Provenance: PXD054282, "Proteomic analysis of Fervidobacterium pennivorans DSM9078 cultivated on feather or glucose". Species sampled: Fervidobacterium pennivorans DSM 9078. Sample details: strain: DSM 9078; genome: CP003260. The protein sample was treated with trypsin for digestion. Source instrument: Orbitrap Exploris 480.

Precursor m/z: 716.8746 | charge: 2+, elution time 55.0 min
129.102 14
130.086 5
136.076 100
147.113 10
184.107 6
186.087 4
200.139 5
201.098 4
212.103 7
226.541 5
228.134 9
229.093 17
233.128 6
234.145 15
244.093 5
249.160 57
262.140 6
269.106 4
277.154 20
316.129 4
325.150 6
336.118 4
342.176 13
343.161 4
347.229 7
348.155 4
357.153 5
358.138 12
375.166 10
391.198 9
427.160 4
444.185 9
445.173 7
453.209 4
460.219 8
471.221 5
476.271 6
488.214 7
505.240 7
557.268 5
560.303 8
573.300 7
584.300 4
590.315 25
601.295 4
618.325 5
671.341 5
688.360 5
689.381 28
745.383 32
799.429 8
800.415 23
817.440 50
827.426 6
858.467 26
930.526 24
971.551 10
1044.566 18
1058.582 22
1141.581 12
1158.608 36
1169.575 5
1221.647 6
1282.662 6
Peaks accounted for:
147.113,y1
262.140,y2
560.303,y5
858.467,y8
971.551,y9
1058.582,y10
1221.647,y11
212.103,b2
375.166,b3
688.360,b6
745.383,b7
129.102,y1-18
130.086,y1-17
357.153,b3-18
358.138,b3-17
444.185,b4-18
445.173,b4-17
557.268,b5-18
671.341,b6-17
184.107,a2
348.155,int. PYS
136.076,Imm-Y
Match: NPYSIIGQGQIDK (confidence 99%)
Formula: C63H101N17O21; Error: -0.8 ppm; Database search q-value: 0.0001; Protein: Chromosome partition protein Smc (smc, H9UEK4); Residues: 129-141; Protein's organism: Fervidobacterium pennivorans; Neutral mass: 1431.735 Da